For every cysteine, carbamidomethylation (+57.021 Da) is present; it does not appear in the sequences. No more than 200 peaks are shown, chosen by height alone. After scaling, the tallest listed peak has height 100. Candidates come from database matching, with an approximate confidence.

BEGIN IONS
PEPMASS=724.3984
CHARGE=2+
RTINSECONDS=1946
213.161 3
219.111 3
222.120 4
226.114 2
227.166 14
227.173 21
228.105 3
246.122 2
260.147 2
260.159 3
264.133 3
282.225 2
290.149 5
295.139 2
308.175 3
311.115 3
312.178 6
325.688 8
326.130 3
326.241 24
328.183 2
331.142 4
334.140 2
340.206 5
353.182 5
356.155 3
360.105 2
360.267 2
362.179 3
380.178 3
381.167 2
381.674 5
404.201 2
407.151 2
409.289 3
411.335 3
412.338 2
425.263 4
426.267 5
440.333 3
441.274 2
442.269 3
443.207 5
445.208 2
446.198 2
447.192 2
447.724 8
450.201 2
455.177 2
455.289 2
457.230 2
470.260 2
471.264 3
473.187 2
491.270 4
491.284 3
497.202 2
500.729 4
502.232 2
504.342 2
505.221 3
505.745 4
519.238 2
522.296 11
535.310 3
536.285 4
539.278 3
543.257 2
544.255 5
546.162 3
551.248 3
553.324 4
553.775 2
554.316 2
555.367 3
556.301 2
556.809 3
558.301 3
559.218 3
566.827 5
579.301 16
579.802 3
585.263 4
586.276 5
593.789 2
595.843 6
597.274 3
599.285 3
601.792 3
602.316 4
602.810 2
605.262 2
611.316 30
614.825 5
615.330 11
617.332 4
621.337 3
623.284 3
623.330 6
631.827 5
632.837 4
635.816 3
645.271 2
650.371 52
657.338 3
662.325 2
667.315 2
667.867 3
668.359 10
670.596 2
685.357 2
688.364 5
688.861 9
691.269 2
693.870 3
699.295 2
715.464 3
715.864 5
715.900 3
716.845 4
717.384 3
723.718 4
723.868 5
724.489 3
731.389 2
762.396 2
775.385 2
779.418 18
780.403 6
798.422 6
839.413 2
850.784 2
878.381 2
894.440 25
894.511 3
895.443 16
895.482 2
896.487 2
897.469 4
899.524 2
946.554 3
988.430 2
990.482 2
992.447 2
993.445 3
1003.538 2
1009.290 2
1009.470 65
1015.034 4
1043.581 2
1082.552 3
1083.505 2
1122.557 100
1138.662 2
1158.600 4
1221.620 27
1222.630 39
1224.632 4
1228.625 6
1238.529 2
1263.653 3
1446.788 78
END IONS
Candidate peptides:
1. ILVIDDEPQIHR - 99%
Modified residues: none
Calculated monoisotopic mass: 1446.7831 Da
Share of listed intensity explained: 48%
Bond coverage: 10 of 11
Protein match: Two-component response regulator kdpE (kdpE, A0A0H3C8M3)
Organism: Caulobacter vibrioides
Order not fixed by the main ion series: H11-R12
Matched peaks: 312.178 is y2, 425.263 is y3, 553.324 is y4, 650.371 is y5, 779.418 is y6, 894.440 is y7, 447.724 is y7²⁺, 1009.470 is y8, 1122.557 is y9, 1221.620 is y10, 611.316 is y10²⁺, 667.867 is y11²⁺, 227.173 is b2, 326.241 is b3, 798.422 is b7, 895.482 is b8, 535.310 is y4-H2O, 536.285 is y4-NH3, 762.396 is y6-NH3, 992.447 is y8-NH3, 602.316 is y10-H2O²⁺, 602.810 is y10-NH3²⁺, 780.403 is b7-H2O, 213.161 is internal-LV, 360.105 is internal-DDE, 441.274 is internal-LVID, 473.187 is internal-IDDE, 895.443 is y7+i, 896.487 is b8+i, 1222.630 is y10+i

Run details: Taxon: Caulobacter vibrioides NA1000. Sample details: strain: NA1000; material: whole cells. The digestion used trypsin. Instrument = timsTOF Pro.